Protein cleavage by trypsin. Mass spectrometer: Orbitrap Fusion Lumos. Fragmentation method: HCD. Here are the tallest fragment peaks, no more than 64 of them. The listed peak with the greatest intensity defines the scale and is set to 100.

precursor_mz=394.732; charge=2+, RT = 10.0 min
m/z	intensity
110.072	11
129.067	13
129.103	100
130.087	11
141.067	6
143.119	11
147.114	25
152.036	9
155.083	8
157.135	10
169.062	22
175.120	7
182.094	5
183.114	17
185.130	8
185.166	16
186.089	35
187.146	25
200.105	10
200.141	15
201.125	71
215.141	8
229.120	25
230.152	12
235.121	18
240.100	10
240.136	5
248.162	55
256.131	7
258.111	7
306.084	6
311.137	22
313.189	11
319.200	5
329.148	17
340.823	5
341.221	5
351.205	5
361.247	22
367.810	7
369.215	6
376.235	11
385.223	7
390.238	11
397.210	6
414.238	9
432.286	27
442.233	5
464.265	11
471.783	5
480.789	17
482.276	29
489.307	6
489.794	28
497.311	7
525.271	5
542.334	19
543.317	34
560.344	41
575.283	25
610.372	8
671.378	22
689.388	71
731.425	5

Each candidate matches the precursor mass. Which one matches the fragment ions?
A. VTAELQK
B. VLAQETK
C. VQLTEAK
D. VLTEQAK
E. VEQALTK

E
Ion matches (b and y): 3 for A, 3 for B, 3 for C, 2 for D and 7 for E.

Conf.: 99%
Ions assigned:
129.103  y1-H2O+
130.087  y1-NH3+
147.114  y1+
201.125  a2+
229.120  b2+
230.152  y2-H2O+
248.162  y2+
311.137  internal EQA-H2O
313.189  internal QAL
329.148  internal EQA
361.247  y3+
414.238  internal QALT
432.286  y4+
442.233  internal EQAL
542.334  y5-H2O+
543.317  y5-NH3+
560.344  y5+
671.378  y6-H2O+
689.388  y6+